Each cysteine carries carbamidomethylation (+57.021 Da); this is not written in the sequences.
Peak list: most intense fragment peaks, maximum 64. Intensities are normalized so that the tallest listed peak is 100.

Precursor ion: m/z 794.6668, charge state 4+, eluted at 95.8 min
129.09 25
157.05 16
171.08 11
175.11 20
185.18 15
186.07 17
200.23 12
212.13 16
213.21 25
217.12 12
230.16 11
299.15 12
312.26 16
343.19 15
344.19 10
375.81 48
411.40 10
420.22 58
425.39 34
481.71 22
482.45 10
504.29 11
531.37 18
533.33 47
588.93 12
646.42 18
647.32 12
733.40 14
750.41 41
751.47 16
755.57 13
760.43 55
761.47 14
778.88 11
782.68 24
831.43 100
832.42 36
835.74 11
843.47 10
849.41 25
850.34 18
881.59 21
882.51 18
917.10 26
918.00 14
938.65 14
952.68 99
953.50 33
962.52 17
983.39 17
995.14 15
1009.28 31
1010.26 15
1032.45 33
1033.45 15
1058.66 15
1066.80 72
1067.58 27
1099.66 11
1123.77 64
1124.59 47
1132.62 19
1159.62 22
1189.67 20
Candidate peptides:
* RHEVLDVIVDAEDRNAAIDNVANLLGTSR, 0.99
Elemental formula: C133H223N43O47 | Monoisotopic mass: 3174.6382 Da | Mass error: -0.0 ppm | Matched intensity: 63% | Bonds covered: 18 of 28 | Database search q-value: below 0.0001 | Neutral mass: 3174.638 Da | Stretches of unproven order: R1-E3, V4-D6, A11-N15, G26-S28
Labelled peaks:
129.09 25 a1
157.05 16 unassigned
171.08 11 unassigned
175.11 20 y1
185.18 15 unassigned
186.07 17 unassigned
200.23 12 unassigned
212.13 16 b3^2
213.21 25 unassigned
217.12 12 unassigned
230.16 11 unassigned
299.15 12 unassigned
312.26 16 unassigned
343.19 15 unassigned
344.19 10 unassigned
375.81 48 b6^2
411.40 10 unassigned
420.22 58 y4
425.39 34 b7^2
481.71 22 b8^2
482.45 10 unassigned
504.29 11 b4-H2O
531.37 18 b9^2
533.33 47 y5
588.93 12 b10^2
646.42 18 y6
647.32 12 unassigned
733.40 14 b6-NH3
750.41 41 b6
751.47 16 b6 isotope
755.57 13 unassigned
760.43 55 y7
761.47 14 y7 isotope
778.88 11 unassigned
782.68 24 b21^3
831.43 100 y8
832.42 36 y8 isotope
835.74 11 unassigned
843.47 10 unassigned
849.41 25 b7
850.34 18 unassigned
881.59 21 b15^2
882.51 18 unassigned
917.10 26 b16^2
918.00 14 unassigned
938.65 14 unassigned
952.68 99 b17^2
953.50 33 unassigned
962.52 17 b8
983.39 17 unassigned
995.14 15 unassigned
1009.28 31 b18^2
1010.26 15 unassigned
1032.45 33 unassigned
1033.45 15 unassigned
1058.66 15 unassigned
1066.80 72 b19^2
1067.58 27 unassigned
1099.66 11 unassigned
1123.77 64 b20^2
1124.59 47 unassigned
1132.62 19 unassigned
1159.62 22 y11
1189.67 20 unassigned

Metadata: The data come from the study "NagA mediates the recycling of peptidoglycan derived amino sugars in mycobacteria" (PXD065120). The material is from Mycolicibacterium smegmatis. The sample: material: whole cells; medium: Middlebrook 7H9; time: mid-exponential phase (OD600 0.8); genotype: wild type. Digest: trypsin. The instrument used was Orbitrap Fusion. Fragment masses are of low resolution, good to about 0.5 m/z.